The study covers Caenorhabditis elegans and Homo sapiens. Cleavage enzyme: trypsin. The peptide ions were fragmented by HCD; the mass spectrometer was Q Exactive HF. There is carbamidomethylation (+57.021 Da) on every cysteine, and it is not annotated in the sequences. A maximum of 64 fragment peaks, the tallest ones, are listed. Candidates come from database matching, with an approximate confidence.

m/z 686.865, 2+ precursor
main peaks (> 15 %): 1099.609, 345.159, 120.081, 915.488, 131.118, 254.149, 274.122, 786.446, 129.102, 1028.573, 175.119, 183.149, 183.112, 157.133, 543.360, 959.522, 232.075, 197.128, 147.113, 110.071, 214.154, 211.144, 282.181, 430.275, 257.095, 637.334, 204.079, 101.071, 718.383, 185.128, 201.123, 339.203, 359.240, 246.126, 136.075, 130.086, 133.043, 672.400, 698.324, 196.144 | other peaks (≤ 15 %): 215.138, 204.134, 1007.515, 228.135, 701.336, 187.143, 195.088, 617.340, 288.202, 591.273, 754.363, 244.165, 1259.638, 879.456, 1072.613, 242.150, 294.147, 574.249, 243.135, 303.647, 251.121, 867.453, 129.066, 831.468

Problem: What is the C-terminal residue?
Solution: Arginine (R).

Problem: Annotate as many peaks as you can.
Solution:
175.119,y1 +R
288.202,y2 +L
359.240,y3 +A
430.275,y4 +A
543.360,y5 +L
672.400,y6 +E
786.446,y7 +N
915.488,y8 +E
1028.573,y9 +L
1099.609,y10 +A
1259.638,y11 +C
274.122,b2 +IC
345.159,b3 +A
246.126,a2
133.043,immonium C(cam)

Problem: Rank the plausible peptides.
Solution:
- ICALENELAALR (confidence 0.99)